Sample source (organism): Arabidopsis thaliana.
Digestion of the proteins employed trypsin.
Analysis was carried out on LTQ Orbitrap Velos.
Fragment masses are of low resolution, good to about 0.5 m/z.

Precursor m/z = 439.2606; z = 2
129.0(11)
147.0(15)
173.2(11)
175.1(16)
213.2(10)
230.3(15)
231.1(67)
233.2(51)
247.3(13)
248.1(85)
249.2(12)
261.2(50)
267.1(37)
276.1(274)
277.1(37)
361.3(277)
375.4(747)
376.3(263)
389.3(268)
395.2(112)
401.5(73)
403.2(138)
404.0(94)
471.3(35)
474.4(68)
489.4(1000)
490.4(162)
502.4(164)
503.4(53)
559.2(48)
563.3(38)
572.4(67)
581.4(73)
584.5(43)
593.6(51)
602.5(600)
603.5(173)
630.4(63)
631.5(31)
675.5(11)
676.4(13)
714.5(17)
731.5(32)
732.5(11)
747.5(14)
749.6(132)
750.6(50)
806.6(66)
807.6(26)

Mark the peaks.
376.3 -> y3 +QTK, 489.4 -> y4 +L, 602.5 -> y5 +I, 749.6 -> y6 +F, 375.4 -> y6++, 806.6 -> y7 +G, 276.1 -> b3 +AGF, 389.3 -> b4 +I, 502.4 -> b5 +L, 630.4 -> b6 +Q, 231.1 -> y2-NH3, 471.3 -> y4-H2O, 584.5 -> y5-H2O, 361.3 -> a4, 474.4 -> a5, 248.1 -> y2 or a3, 490.4 -> y4 isotope, 503.4 -> b5 isotope, 603.5 -> y5 isotope, 631.5 -> b6 isotope, 750.6 -> y6 isotope, 807.6 -> y7 isotope

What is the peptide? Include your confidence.
* AGFILQTK - 99%